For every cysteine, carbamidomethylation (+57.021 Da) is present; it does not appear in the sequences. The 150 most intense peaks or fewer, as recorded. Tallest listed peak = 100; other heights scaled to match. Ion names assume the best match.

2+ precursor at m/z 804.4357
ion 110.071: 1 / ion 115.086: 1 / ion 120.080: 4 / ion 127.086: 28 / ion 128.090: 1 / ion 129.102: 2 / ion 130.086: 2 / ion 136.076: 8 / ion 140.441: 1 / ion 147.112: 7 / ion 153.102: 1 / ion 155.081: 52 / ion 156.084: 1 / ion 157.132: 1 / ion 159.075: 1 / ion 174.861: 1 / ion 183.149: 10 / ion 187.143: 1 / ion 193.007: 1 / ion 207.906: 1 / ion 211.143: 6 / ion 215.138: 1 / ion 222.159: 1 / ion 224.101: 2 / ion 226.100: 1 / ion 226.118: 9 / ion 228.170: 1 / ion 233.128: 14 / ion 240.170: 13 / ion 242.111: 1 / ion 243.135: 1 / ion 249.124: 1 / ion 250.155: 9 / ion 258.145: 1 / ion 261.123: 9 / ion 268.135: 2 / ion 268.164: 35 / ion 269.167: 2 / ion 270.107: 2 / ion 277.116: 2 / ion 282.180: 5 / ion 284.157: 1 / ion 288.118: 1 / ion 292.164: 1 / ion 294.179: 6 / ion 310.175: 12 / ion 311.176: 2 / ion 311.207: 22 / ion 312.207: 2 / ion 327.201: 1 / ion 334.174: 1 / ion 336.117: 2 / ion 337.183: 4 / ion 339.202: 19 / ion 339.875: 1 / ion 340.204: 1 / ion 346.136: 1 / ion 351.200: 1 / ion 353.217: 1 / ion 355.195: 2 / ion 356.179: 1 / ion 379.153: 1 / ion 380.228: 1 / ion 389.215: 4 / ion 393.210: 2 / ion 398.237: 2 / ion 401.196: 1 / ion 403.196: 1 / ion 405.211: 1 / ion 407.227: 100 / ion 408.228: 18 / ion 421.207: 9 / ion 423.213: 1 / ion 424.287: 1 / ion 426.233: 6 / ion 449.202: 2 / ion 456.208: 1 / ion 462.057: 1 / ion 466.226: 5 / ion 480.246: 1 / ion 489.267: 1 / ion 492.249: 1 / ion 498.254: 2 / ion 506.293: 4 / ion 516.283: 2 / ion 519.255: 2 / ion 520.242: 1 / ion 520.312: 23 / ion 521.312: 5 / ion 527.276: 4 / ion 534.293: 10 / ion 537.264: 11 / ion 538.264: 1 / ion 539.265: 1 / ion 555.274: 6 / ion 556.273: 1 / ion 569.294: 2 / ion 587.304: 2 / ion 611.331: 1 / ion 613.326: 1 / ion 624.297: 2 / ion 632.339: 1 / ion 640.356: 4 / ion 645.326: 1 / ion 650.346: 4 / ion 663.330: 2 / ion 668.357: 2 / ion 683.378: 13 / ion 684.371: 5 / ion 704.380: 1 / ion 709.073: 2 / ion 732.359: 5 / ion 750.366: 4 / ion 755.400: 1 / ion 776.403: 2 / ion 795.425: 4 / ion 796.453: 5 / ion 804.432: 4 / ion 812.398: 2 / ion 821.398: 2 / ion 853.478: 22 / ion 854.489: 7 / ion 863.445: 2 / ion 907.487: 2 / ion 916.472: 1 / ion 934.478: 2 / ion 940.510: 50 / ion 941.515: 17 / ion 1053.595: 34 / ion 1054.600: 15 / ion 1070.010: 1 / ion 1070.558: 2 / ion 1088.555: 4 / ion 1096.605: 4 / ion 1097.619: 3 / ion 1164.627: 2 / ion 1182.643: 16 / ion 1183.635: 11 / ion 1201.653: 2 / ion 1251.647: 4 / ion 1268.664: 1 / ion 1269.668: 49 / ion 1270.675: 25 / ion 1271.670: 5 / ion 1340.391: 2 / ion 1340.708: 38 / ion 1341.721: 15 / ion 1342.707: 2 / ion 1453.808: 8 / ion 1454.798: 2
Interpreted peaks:
* 147.112 = y_1
* 310.175 = y_2
* 407.227 = y_3
* 520.312 = y_4
* 683.378 = y_5
* 796.453 = y_6
* 853.478 = y_7
* 940.510 = y_8
* 1053.595 = y_9
* 1182.643 = y_10
* 1269.668 = y_11
* 1340.708 = y_12
* 155.081 = b_2
* 268.164 = b_3
* 339.202 = b_4
* 426.233 = b_5
* 555.274 = b_6
* 668.357 = b_7
* 755.400 = b_8
* 1088.555 = b_11
* 1201.653 = b_12
* 129.102 = y_1-18
* 130.086 = y_1-17
* 292.164 = y_2-18
* 389.215 = y_3-18
* 1164.627 = y_10-18
* 1251.647 = y_11-18
* 250.155 = b_3-18
* 537.264 = b_6-18
* 650.346 = b_7-18
* 907.487 = b_10-18
* 1070.558 = b_11-18
* 127.086 = a_2
* 240.170 = a_3
* 311.207 = a_4
* 398.237 = a_5
* 527.276 = a_6
* 795.425 = precursor-18^2
* 804.432 = precursor^2
* 159.075 = int. AS
* 183.149 = int. PL-28
* 211.143 = int. PL
* 215.138 = int. Q[Deamidated]I-28
* 233.128 = int. PY-28
* 243.135 = int. Q[Deamidated]I
* 258.145 = int. ISG
* 261.123 = int. PY
* 270.107 = int. ASQ[Deamidated]-18
* 282.180 = int. PLA
* 288.118 = int. ASQ[Deamidated]
* 334.174 = int. GLY
* 421.207 = int. SGLY
* 498.254 = int. PLASQ[Deamidated]
* 136.076 = imm(Y)
* 128.090 = a_2 isotope
* 156.084 = b_2 isotope
* 269.167 = b_3 isotope
* 311.176 = y_2 isotope
* 312.207 = a_4 isotope
* 340.204 = b_4 isotope
* 408.228 = y_3 isotope
* 521.312 = y_4 isotope
* 538.264 = b_6-18 isotope
* 539.265 = b_6-18 2nd isotope
* 556.273 = b_6 isotope
* 941.515 = y_8 isotope
* 1054.600 = y_9 isotope
* 1270.675 = y_11 isotope
* 1271.670 = y_11 2nd isotope
* 1341.721 = y_12 isotope
Putative peptide: GPLASQ[Deamidated]ISGLYLPYK
Assignment confidence: very strong
Bond coverage: 13 of 14
Precursor neutral mass: 1606.857 Da

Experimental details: Source organism: Homo sapiens. Protein digestion was performed with trypsin. Fragmentation type: HCD.